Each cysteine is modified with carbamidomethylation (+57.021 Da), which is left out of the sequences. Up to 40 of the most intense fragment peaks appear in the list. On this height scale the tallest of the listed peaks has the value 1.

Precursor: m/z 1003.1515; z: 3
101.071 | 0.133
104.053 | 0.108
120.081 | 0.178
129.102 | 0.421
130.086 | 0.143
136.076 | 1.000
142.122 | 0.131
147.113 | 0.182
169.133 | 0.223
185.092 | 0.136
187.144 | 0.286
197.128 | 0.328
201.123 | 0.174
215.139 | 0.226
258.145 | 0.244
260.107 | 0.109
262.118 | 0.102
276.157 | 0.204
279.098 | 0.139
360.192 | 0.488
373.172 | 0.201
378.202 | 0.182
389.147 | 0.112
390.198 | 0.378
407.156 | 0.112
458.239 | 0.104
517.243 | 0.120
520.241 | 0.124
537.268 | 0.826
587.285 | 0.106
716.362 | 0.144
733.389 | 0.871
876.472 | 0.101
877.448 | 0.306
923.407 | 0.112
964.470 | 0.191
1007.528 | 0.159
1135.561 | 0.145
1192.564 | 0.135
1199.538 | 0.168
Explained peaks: 147.113 y1; 276.157 y2; 390.198 y3; 537.268 y4; 733.389 y6; 877.448 y8; 964.470 y9; 1192.564 y12; 215.139 b2; 378.202 b3; 876.472 b8; 1007.528 b9; 1135.561 b10; 129.102 y1-H2O; 130.086 y1-NH3; 258.145 y2-H2O; 373.172 y3-NH3; 520.241 y4-NH3; 716.362 y6-NH3; 197.128 b2-H2O; 360.192 b3-H2O; 187.144 a2; 185.092 internal-SP; 201.123 internal-LS; 260.107 internal-MQ; 262.118 internal-FN; 279.098 internal-YD; 389.147 internal-GEAM; 407.156 internal-QYD; 458.239 internal-PVFN; 587.285 internal-PVFNE; 101.071 Imm-Q; 104.053 Imm-M; 120.081 Imm-F; 136.076 Imm-Y
Matches:
  ITYLKGEAMQYDLSTTGGNSGSPVFNEK (90%)
PTMs: none
Theoretical neutral mass: 3006.4281 Da
Intensity explained: 92%
Protein match: Glutamyl endopeptidase (sspA, P0C1U8)
Neutral mass: 3006.433 Da
Stretches of unproven order: I1-T2, L4-A8, Y11-T16, G17-N19, G21-S22, P23-V24

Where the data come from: The sample comes from Mus musculus. The study asks whether obesity and type 2 diabetes-like metabolic conditions increase glycation, glycoxidation and carbonylation of proteins in antigen presenting cells. Dendritic cells were isolated from leptin-deficient Ob/Ob mice and age-matched C57BL/6 controls in biological triplicates, and label-free bottom-up proteomics mapped redox-mediated post-translational modifications. Digest: trypsin. The instrument used was Q Exactive HF.